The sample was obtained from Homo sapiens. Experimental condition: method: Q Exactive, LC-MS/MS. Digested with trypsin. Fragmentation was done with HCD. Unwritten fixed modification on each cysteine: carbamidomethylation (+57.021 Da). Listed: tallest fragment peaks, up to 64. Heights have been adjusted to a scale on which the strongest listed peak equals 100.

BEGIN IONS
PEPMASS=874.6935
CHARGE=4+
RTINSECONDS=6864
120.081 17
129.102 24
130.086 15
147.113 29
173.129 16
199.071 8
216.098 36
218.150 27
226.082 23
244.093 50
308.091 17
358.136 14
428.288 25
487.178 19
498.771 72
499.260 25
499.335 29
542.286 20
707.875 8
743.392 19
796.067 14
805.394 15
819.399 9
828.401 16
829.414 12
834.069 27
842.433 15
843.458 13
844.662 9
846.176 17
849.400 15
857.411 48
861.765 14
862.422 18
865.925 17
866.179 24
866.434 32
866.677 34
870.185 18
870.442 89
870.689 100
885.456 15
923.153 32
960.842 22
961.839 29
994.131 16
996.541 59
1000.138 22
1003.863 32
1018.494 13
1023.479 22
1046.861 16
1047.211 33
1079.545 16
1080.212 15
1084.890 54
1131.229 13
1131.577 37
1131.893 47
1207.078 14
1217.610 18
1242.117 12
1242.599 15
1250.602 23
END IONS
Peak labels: 129.102 -> y_1-H2O+, 130.086 -> y_1-NH3+, 147.113 -> y_1+, 216.098 -> a_2+, 218.150 -> y_2+, 226.082 -> b_2-H2O+, 244.093 -> b_2+, 358.136 -> b_3+, 428.288 -> y_4+, 487.178 -> b_4+, 498.771 -> y_10++, 542.286 -> y_11++, 743.392 -> y_7+, 834.069 -> b_22+++, 842.433 -> y_24+++, 846.176 -> y_31++++, 866.434 -> b_23+++, 870.185 -> parent-H2O++++, 870.442 -> parent-NH3++++, 870.689 -> parent-NH3++++ isotope, 885.456 -> y_25+++, 923.153 -> y_26+++, 960.842 -> y_27+++, 996.541 -> y_10+, 1003.863 -> y_28+++, 1023.479 -> b_28+++, 1046.861 -> y_29+++, 1084.890 -> y_30+++, 1207.078 -> b_21++, 1242.117 -> b_22-NH3++, 1250.602 -> b_22++
Candidate sequences:
#1 NENEEILERPAQLANARETPHSPGVEDAPIAK: probable, 90%
Modifications: none
Elemental formula: C148H239N45O53
Calculated monoisotopic mass: 3494.7390 Da
Precursor error: +1.7 ppm
Protein: LIM domain and actin-binding protein 1 (LIMA1, Q9UHB6)
Protein positions: 469-500
Observed mass: 3494.745 Da